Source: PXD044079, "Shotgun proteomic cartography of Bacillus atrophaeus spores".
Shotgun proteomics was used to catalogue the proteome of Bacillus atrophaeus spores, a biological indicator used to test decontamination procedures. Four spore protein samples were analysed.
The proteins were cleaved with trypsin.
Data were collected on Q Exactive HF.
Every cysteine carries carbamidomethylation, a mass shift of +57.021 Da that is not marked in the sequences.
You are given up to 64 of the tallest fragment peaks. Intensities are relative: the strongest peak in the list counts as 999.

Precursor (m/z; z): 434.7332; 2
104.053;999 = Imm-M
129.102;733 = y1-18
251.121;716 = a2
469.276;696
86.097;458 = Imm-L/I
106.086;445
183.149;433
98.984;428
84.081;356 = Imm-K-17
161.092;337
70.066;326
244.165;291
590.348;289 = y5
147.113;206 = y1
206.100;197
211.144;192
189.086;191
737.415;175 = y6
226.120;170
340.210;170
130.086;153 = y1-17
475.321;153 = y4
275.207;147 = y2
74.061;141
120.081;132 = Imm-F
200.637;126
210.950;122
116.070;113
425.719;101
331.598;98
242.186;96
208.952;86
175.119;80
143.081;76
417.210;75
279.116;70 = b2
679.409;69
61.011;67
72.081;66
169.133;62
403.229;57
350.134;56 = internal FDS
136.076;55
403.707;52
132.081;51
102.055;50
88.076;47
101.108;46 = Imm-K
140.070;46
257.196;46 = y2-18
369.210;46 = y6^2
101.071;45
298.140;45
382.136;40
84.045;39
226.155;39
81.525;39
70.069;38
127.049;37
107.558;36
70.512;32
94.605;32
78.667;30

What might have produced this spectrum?
MFDSLKK - confident, 99%

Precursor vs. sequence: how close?
Calculated m/z: 434.7335; error: -0.7 ppm.

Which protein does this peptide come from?
succinate dehydrogenase (sdhB, A0ABM5LZN8), residues 116 to 122.

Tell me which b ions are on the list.
b2.

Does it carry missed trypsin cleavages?
1; cleavage was missed after K6.